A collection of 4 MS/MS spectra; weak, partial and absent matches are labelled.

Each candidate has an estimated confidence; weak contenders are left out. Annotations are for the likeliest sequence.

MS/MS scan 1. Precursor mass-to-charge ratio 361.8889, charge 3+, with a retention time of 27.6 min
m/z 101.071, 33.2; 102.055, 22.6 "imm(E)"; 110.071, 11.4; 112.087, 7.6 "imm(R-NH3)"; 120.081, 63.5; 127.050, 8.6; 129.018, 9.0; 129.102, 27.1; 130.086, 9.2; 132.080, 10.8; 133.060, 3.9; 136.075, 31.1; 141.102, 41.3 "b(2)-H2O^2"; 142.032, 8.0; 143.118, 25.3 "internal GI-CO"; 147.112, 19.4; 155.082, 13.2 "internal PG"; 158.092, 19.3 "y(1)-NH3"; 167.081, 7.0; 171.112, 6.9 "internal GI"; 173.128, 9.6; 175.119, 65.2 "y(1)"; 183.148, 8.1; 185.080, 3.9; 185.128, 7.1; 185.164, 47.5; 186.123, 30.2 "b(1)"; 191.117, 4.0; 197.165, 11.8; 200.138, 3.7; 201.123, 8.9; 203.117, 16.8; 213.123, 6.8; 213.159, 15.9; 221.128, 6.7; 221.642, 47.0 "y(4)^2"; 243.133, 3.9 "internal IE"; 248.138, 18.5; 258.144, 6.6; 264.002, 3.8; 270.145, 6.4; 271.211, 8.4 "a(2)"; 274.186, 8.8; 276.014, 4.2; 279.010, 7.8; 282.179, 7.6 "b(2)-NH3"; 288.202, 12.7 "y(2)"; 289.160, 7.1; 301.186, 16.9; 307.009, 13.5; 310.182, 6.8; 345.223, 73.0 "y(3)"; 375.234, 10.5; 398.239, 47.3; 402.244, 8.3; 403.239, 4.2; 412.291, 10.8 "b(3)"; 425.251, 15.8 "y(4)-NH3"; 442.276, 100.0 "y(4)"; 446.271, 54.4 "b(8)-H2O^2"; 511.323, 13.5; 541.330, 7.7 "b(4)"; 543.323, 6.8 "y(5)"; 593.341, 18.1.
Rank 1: (+57.02)-KIIETPGIR [75%]; alternatively K(+57.02)IIETPGIR [10%]; alternatively another sequence or form [15%]
The fragments leave the site open.
From protein: Leucine-rich PPR motif-containing protein, mitochondrial (Lrpprc, Q6PB66)
Location: 908-916
Measured neutral mass: 1082.645 Da

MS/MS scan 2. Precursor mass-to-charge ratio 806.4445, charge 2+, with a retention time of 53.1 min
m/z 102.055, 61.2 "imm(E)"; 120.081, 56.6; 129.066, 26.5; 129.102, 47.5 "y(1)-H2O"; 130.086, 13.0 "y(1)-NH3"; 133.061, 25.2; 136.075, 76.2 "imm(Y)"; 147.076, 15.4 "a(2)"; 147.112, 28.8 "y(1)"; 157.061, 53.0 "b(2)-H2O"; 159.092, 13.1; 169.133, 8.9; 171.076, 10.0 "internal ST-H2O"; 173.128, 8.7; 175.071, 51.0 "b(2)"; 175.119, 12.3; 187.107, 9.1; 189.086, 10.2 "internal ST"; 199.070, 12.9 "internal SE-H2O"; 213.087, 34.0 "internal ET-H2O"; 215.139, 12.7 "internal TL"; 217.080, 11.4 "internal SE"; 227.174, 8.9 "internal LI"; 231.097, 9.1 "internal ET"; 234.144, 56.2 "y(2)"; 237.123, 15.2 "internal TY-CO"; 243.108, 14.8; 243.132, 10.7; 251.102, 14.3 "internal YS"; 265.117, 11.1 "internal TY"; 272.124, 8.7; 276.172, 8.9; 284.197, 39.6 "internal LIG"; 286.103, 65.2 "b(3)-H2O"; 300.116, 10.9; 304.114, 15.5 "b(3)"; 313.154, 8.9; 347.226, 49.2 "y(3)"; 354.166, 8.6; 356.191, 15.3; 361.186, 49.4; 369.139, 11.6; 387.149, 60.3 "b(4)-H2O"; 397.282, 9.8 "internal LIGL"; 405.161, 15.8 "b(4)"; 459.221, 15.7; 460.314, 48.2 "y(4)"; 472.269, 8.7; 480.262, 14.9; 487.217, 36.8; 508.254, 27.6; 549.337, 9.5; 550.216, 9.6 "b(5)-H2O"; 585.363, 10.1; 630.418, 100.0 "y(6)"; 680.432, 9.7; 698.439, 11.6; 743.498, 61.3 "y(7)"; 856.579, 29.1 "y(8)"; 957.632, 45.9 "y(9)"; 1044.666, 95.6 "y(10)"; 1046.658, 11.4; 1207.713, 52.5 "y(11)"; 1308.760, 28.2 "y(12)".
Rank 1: SSETYSTLIGLLLSK [99%]
Intensity explained: 73%
Bond coverage: 12 of 14
From protein: Leucine-rich PPR motif-containing protein, mitochondrial (Lrpprc, Q6PB66)
Location: 1065-1079
Measured neutral mass: 1610.874 Da
Peptide ends: one end was not made by the enzyme

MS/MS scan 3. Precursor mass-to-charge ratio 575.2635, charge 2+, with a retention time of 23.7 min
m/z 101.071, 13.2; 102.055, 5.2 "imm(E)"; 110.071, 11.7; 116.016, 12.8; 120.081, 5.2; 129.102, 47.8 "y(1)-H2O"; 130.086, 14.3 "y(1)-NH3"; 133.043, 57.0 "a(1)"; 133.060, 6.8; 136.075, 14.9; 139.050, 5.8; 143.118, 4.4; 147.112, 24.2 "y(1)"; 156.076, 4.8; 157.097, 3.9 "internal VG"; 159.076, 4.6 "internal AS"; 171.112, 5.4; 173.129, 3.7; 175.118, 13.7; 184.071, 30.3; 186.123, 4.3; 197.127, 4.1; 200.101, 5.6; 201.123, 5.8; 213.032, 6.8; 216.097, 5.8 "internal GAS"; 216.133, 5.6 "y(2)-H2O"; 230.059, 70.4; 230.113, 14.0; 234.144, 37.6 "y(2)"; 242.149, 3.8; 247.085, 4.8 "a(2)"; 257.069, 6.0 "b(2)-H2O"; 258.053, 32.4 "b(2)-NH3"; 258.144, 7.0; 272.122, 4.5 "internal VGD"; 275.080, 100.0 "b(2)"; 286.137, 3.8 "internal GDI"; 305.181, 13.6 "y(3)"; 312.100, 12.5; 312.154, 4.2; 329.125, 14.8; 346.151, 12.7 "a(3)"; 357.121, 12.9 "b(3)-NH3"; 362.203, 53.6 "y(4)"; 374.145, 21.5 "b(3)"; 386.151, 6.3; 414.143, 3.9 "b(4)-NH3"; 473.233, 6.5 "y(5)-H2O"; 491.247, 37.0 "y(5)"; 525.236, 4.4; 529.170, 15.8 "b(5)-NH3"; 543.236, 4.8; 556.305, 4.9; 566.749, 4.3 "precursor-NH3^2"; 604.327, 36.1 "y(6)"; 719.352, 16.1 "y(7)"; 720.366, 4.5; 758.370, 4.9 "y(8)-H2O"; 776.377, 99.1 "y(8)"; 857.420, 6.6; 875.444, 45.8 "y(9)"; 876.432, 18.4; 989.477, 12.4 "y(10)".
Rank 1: C(+57.02)NVGDIEGASK [99%]
Intensity explained: 69%
Bond coverage: 10 of 10
From protein: Leucine-rich PPR motif-containing protein, mitochondrial (Lrpprc, Q6PB66)
Location: 207-217
Measured neutral mass: 1148.512 Da
Peptide ends: one end was not made by the enzyme

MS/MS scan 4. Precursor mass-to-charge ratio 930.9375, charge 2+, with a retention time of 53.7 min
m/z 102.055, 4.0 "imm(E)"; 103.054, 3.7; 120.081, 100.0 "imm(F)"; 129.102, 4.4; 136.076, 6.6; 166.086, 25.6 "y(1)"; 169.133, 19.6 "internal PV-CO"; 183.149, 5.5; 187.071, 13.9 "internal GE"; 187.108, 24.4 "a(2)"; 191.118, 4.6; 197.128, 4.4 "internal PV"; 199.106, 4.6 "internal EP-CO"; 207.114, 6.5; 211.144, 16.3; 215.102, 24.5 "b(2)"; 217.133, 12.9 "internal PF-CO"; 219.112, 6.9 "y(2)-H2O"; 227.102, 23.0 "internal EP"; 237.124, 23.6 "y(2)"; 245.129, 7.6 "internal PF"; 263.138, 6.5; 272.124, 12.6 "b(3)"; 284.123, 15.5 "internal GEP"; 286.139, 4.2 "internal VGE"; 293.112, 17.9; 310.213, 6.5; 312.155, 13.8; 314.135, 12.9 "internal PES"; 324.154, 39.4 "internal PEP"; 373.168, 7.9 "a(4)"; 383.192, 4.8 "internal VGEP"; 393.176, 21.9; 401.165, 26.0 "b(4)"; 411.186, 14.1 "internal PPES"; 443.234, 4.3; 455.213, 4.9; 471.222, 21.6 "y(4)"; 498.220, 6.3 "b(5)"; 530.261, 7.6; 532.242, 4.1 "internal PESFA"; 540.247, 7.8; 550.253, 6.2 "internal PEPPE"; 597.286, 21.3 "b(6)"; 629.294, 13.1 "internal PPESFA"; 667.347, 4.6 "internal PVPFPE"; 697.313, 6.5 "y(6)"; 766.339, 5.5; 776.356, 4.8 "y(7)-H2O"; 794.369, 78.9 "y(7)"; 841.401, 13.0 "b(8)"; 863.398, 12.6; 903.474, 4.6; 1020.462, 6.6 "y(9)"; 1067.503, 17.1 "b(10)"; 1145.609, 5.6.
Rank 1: DVGEPVPFPEPPESFAF [99%]
Intensity explained: 79%
Bond coverage: 11 of 16
From protein: Leucine-rich PPR motif-containing protein, mitochondrial (Lrpprc, Q6PB66)
Location: 1363-1379
Measured neutral mass: 1859.860 Da
Peptide ends: one end was not made by the enzyme

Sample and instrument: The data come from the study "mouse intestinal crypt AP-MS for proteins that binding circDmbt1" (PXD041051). Species sampled: Mus musculus. The peptides result from digestion with trypsin. MS/MS on Q Exactive, fragmentation by HCD.